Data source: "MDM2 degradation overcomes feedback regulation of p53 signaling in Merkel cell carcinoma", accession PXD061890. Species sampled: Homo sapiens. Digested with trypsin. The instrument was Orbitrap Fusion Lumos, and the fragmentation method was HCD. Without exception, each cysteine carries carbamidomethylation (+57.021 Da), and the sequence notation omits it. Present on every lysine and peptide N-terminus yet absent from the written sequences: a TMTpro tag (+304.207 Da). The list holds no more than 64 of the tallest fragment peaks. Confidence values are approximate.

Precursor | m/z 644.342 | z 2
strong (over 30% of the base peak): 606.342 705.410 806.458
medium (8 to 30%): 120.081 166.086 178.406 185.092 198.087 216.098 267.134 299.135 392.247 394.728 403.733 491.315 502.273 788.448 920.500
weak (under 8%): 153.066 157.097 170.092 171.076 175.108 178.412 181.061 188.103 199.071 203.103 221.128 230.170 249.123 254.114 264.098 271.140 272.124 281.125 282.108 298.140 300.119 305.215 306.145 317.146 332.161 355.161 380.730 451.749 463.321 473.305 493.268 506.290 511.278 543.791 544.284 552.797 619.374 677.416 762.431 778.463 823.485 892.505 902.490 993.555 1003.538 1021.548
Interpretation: SVDVTNTTF
Assignment confidence: very high, 99%
PTMs: only the fixed ones; Formula: C50[13C]7H91N11[15N]2O20; Calculated mass: 1286.6679 Da; Share of listed intensity explained: 75%; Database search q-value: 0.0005; Observed mass: 1286.669 Da; Specificity: one end was not made by the enzyme; Order not fixed by the main ion series: none
Peak labels: {"immonium F": 120.08, "y1": 166.09, "int(TT-CO)": 175.11, "int(TT-H2O)": 185.09, "int(TN-CO)": 188.10, "int(TN-H2O)": 198.09, "int(TT)": 203.10, "int(TN)": 216.10, "y2-H2O": 249.12, "y2": 267.13, "int(TNT-H2O)": 299.14, "tag ion": 305.22, "int(TNT)": 317.15, "b1": 392.25, "a2": 463.32, "b2-H2O": 473.31, "b2": 491.32, "b3": 606.34, "a4": 677.42, "b4": 705.41, "a5": 778.46, "b5-H2O": 788.45, "b5": 806.46, "a6": 892.51, "b6-H2O": 902.49, "b6": 920.50, "a7": 993.56, "b7-H2O": 1003.54, "b7": 1021.55}